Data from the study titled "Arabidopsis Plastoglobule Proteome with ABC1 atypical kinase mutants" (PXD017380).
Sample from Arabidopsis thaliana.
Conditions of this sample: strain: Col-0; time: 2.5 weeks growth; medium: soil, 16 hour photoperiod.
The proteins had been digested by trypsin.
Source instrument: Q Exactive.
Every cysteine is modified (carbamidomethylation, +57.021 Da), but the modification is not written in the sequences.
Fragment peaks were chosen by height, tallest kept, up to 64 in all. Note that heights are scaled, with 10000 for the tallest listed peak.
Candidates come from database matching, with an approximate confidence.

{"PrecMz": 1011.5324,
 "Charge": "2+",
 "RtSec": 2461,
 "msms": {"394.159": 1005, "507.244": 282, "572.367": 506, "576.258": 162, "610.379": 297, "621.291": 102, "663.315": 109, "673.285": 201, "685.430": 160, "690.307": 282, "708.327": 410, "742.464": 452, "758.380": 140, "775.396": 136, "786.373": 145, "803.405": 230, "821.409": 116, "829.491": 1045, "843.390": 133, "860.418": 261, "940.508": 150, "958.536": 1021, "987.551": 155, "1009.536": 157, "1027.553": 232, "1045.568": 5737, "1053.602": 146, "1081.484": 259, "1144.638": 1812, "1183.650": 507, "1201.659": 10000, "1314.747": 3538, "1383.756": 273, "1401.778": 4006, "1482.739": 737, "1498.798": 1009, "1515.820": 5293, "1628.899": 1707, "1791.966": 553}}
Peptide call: TEYLNSLGVSESGLGNLIR
Est. probability: 99%
Modified residues: none
Chemical formula: C87H144N24O31
Precursor error: +3.6 ppm
Cleavages seen: 11 of 18
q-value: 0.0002
Identified fragments:
* 394.159 = b3
* 507.244 = b4
* 621.291 = b5
* 690.307 = b6-H2O
* 708.327 = b6
* 742.464 = y7
* 803.405 = b7-H2O
* 821.409 = b7
* 829.491 = y8
* 860.418 = b8-H2O
* 958.536 = y9
* 1027.553 = y10-H2O
* 1045.568 = y10
* 1144.638 = y11
* 1183.650 = y12-H2O
* 1201.659 = y12
* 1314.747 = y13
* 1383.756 = y14-H2O
* 1401.778 = y14
* 1498.798 = y15-NH3
* 1515.820 = y15
* 1628.899 = y16
* 1791.966 = y17